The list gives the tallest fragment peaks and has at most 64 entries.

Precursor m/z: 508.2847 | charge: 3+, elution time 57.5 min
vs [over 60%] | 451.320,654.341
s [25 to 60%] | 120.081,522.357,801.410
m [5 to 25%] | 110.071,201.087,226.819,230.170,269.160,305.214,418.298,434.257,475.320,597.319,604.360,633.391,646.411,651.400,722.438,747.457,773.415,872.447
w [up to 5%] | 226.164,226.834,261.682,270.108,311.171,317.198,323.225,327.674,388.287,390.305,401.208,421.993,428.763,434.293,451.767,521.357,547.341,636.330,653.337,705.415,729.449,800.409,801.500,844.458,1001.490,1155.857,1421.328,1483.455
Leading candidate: (tmtpro)-EYGFAEAK(tmtpro)
Match probability: 0.99
PTMs: a TMTpro tag on the N-terminus and a TMTpro tag on K8
Chemical formula: C58[13C]14H109N11[15N]4O20
Calculated monoisotopic mass: 1521.8324 Da
Mass error: -0.1 ppm
Precursor neutral mass: 1521.832 Da
Marked peaks:
120.081	Imm-F
201.087	internal AE
226.164	y(1)++
261.682	y(2)++
305.214	intact tag
317.198	y(3)-H2O++
434.257	b(1)
434.293	y(1)-NH3
451.320	y(1)
522.357	y(2)
597.319	b(2)
633.391	y(3)-H2O
636.330	b(3)-H2O
651.400	y(3)
654.341	b(3)
705.415	y(4)-NH3
722.438	y(4)
773.415	a(4)
801.410	b(4)
844.458	a(5)
872.447	b(5)
1001.490	b(6)

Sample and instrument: The peptides come from proteins digested with trypsin. The spectra were recorded on Orbitrap Fusion Lumos.